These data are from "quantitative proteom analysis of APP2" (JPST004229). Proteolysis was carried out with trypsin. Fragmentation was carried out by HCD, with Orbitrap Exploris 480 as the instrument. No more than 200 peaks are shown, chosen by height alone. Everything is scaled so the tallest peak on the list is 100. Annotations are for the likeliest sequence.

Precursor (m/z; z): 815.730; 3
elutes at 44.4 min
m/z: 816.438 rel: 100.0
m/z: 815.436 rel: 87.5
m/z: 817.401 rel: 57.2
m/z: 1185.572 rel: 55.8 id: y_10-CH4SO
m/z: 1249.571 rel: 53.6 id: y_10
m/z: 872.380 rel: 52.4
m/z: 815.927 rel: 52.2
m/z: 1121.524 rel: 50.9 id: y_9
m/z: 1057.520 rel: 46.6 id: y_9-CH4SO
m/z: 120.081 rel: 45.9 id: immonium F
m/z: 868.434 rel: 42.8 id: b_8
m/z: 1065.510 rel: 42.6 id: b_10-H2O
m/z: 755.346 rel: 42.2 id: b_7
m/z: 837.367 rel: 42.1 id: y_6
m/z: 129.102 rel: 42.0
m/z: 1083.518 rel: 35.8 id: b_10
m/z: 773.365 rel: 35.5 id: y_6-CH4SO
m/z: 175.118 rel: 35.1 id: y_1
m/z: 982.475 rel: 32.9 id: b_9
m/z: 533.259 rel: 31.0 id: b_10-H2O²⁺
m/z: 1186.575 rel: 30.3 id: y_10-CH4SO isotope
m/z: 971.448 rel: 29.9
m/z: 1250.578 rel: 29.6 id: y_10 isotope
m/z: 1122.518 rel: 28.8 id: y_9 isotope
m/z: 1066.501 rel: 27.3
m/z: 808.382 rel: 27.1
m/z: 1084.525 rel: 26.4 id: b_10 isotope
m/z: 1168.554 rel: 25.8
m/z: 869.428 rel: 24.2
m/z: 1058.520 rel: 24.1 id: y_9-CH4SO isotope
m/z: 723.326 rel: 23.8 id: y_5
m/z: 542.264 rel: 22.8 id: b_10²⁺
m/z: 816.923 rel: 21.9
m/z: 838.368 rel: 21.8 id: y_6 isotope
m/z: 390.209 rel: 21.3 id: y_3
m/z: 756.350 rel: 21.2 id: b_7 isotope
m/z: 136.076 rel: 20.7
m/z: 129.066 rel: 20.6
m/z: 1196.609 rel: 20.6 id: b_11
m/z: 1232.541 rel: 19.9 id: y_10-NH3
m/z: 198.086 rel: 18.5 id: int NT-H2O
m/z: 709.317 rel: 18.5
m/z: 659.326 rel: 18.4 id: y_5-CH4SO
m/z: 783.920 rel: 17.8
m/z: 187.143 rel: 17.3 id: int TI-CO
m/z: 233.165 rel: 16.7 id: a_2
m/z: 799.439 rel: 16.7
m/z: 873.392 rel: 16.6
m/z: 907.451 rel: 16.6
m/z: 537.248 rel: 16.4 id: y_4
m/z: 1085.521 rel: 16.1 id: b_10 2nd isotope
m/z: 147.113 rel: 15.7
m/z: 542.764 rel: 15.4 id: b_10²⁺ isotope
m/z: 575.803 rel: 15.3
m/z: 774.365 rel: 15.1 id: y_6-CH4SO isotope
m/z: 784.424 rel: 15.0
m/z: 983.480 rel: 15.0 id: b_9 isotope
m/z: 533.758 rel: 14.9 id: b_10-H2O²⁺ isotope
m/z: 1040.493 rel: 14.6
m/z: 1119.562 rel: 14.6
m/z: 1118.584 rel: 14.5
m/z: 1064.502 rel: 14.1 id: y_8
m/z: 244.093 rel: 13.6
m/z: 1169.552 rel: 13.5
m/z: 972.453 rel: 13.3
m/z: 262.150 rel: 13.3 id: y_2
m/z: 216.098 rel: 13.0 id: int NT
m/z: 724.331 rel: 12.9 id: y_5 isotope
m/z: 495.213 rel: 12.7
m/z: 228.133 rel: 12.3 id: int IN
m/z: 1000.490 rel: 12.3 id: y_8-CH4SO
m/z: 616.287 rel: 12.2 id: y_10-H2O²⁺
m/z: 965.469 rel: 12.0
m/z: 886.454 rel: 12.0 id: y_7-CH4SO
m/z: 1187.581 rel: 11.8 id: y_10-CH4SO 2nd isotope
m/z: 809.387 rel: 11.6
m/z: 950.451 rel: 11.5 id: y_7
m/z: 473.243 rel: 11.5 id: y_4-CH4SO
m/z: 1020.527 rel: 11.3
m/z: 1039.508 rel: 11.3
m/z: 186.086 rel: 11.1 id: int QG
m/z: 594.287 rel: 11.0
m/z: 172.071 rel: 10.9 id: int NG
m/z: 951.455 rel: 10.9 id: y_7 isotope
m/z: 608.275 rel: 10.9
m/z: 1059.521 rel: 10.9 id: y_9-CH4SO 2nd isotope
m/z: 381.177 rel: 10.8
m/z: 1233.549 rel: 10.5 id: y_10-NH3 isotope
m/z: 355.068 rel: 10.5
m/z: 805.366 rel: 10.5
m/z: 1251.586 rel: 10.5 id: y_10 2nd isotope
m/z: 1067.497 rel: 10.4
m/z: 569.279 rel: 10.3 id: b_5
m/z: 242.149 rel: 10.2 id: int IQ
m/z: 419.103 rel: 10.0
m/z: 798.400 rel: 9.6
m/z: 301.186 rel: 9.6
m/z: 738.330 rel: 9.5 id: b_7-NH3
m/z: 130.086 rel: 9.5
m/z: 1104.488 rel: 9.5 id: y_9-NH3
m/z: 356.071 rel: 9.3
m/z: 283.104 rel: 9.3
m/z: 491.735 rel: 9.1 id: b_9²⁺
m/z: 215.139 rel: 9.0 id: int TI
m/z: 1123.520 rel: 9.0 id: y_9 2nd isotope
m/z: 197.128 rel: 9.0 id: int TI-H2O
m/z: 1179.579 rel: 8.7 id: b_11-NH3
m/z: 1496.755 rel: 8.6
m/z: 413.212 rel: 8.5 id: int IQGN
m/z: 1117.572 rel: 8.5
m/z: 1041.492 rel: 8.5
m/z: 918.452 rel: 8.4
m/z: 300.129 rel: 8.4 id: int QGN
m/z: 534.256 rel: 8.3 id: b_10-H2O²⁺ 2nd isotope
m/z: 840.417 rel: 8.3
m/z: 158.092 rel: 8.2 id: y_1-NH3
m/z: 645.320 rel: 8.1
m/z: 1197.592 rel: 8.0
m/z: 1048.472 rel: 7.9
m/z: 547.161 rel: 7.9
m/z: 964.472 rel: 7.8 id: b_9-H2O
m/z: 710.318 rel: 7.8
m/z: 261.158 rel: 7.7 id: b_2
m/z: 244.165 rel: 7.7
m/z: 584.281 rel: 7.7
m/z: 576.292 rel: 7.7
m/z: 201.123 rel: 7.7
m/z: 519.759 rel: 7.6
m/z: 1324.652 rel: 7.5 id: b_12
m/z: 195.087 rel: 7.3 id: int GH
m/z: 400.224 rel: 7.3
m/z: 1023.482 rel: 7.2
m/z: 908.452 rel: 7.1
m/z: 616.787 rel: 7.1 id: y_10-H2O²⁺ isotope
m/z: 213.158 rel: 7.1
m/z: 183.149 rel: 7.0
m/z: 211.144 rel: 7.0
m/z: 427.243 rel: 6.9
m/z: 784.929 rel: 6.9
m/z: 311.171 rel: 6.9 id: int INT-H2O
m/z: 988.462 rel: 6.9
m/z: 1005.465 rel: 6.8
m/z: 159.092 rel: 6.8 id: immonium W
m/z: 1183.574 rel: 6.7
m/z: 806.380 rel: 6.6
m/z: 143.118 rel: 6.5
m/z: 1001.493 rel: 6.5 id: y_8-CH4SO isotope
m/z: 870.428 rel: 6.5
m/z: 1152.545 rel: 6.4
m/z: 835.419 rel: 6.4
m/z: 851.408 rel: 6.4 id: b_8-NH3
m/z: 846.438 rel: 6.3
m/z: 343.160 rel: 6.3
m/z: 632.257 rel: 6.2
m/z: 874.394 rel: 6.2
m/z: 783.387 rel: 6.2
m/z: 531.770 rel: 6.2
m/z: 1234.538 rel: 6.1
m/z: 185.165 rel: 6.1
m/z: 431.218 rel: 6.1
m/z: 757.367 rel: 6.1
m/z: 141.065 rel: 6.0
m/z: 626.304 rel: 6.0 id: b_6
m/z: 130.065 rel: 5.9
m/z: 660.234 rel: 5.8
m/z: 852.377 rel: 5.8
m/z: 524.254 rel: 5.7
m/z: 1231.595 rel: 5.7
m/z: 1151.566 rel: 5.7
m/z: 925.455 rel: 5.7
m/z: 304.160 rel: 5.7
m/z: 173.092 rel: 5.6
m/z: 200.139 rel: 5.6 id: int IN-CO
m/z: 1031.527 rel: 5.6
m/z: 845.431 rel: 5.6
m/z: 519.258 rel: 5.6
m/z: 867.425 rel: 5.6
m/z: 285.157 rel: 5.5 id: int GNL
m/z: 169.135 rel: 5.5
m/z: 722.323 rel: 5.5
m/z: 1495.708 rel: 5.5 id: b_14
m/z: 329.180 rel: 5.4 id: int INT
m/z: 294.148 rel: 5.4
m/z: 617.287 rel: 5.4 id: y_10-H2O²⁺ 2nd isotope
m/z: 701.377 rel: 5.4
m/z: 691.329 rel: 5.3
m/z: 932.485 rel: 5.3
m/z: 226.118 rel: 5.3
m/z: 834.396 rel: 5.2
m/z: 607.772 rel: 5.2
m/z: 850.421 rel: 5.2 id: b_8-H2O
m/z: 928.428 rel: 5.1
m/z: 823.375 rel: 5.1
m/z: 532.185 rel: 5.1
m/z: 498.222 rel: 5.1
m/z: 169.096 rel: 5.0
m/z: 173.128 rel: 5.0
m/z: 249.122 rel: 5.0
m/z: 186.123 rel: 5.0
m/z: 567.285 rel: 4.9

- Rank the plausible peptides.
  FLGHNGEINTIQGNLNWM[Oxidation]QSR, firm, 99%

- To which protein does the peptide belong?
  Ferredoxin-dependent glutamate synthase 1, chloroplastic/mitochondrial (GLU1, Q9ZNZ7), residues 333 to 353 (not unique: other genes encoding it, 3).

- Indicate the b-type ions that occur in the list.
  b2, b5, b6, b7, b8, b9, b10, b11, b12 and b14.

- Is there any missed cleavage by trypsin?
  The peptide contains none.

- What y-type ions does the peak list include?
  y1, y2, y3, y4, y5, y6, y7, y8, y9 and y10.